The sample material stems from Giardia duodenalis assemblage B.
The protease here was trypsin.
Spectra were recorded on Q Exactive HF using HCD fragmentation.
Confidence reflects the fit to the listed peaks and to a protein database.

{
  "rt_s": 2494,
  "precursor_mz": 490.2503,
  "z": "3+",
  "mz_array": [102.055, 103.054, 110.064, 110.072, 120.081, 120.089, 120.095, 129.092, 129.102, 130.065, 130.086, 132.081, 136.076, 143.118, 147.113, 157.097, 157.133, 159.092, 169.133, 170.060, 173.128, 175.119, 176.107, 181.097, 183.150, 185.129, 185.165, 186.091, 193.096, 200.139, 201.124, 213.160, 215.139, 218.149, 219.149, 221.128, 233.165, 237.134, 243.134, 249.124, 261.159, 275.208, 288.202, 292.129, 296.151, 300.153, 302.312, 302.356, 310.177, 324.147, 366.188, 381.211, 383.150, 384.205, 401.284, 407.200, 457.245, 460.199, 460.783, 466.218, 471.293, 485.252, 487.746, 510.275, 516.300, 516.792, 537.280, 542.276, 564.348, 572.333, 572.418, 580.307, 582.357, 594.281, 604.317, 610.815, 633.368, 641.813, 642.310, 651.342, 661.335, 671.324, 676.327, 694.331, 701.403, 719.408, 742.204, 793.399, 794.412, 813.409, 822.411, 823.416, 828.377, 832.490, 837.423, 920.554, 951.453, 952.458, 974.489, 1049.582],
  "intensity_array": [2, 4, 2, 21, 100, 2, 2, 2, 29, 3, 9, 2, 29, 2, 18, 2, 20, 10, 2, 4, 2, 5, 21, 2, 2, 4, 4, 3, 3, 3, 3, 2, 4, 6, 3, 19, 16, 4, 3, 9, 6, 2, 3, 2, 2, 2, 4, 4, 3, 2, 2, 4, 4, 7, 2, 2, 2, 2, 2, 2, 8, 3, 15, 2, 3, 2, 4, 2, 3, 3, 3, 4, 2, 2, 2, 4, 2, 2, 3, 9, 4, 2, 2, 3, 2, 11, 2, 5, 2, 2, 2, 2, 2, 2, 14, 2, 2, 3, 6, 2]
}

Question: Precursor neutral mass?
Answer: Taking the proton mass 1.00728 off the m/z and then multiplying by 3 gives 1467.729 Da.

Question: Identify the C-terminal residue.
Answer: Lysine, i.e. K.

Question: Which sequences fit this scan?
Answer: FTFVHWAAQYAK
Reliability: confident, 99%

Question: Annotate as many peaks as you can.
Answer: y1 +K at 147.113; y2 +A at 218.149; y3 +Y at 381.211; y5 +AQ at 580.307; y6 +A at 651.342; y7 +W at 837.423; y8 +H at 974.489; y8++ at 487.746; y9++ +V at 537.280; y10++ +F at 610.815; y11++ +T at 661.335; b2 +FT at 249.124; y1-H2O at 129.102; y1-NH3 at 130.086; y2-H2O at 200.139; y2-NH3 at 201.124; a2 at 221.128; int VH at 237.134; int QY at 292.129; int HW-CO at 296.151; int HW at 324.147; int FVH at 384.205; int HWAA at 466.218; int TFVH at 485.252; Imm-H at 110.072; Imm-F at 120.081; Imm-Y at 136.076; Imm-W at 159.092

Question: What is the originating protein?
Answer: CBS domain-containing protein (QR46_0711, A0A132NYY7), residues 63 to 74.

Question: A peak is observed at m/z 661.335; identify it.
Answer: m/z 661.335 = y11++; the last 11 residues (TFVHWAAQYAK), charge 2+.

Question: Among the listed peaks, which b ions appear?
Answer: b2.

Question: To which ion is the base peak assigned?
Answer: You are looking at Imm-F at m/z 120.081, which corresponds to the immonium ion of phenylalanine.